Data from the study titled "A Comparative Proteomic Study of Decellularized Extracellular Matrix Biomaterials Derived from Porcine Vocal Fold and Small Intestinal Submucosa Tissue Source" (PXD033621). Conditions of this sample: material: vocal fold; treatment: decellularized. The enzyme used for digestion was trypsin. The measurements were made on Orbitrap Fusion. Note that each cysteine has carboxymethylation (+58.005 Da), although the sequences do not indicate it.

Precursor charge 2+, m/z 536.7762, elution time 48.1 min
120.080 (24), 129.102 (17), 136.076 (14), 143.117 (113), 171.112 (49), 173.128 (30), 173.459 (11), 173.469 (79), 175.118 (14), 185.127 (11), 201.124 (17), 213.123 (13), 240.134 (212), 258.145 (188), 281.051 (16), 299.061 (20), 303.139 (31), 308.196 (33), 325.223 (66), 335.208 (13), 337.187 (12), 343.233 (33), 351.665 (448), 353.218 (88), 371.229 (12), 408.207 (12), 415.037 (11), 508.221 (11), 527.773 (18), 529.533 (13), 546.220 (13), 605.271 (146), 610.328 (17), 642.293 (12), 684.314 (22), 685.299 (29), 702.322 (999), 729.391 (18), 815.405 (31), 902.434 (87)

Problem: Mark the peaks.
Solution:
143.117	a(2)
171.112	b(2)
173.128	int. LS-CO
175.118	y(1)
201.124	int. LS
240.134	b(3)-H2O
258.145	b(3)
303.139	y(5)++
308.196	int. LPP
343.233	a(4)
351.665	y(6)++
353.218	b(4)-H2O
371.229	b(4)
408.207	y(7)++
508.221	y(4)
527.773	prec-H2O++
605.271	y(5)
684.314	y(6)-H2O
685.299	y(6)-NH3
702.322	y(6)
815.405	y(7)
902.434	y(8)

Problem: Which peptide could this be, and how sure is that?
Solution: GLSLPPACTR, probability 0.99